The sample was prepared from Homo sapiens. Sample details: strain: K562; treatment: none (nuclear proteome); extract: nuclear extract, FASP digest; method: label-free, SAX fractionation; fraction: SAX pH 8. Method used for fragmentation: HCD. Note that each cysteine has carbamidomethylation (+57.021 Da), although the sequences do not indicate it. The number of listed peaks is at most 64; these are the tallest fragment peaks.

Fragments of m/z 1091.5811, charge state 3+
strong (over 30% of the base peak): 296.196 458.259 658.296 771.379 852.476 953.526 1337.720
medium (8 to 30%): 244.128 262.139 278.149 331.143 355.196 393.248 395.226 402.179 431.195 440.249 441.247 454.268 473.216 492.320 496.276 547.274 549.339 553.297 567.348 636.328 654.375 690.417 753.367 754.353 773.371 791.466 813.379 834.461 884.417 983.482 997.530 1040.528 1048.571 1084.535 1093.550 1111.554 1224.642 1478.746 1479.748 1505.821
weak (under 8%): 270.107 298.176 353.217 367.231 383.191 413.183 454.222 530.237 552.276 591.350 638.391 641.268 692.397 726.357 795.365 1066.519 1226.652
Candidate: AMQAAGQIPATALLPTMTPDGLAVTPTPVPVVGS (90%)
PTMs: none
Formula: C145H242N36O45S2
Theoretical neutral mass: 3271.7196 Da
Error: +0.6 ppm
Backbone bonds with an ion: 15 of 33
Residues the ladder does not order: A1-Q3, P9-A12, P15-T18, P19-V24, P26-T27, P28-V29, P30-V31, V32-S34
Fragment matches:
| m/z | ion |
|---|---|
| 262.139 | y3 |
| 458.259 | y5 |
| 654.375 | y7 |
| 852.476 | y9 |
| 953.526 | y10 |
| 1505.821 | y16 |
| 331.143 | b3 |
| 402.179 | b4 |
| 473.216 | b5 |
| 530.237 | b6 |
| 658.296 | b7 |
| 771.379 | b8 |
| 1111.554 | b12 |
| 1224.642 | b13 |
| 1337.720 | b14 |
| 244.128 | y3-H2O |
| 440.249 | y5-H2O |
| 834.461 | y9-H2O |
| 641.268 | b7-NH3 |
| 753.367 | b8-H2O |
| 754.353 | b8-NH3 |
| 1093.550 | b12-H2O |
| 270.107 | internal PDG |
| 296.196 | internal VPV |
| 298.176 | internal VTP |
| 353.217 | internal PVVG |
| 383.191 | internal PDGL |
| 393.248 | internal PVPV |
| 395.226 | internal PTPV |
| 431.195 | internal PTMT |
| 454.268 | internal PATAL |
| 492.320 | internal PVPVV |
| 549.339 | internal PVPVVG |
| 553.297 | internal PDGLAV |
| 567.348 | internal PATALL |
| 591.350 | internal PTPVPV |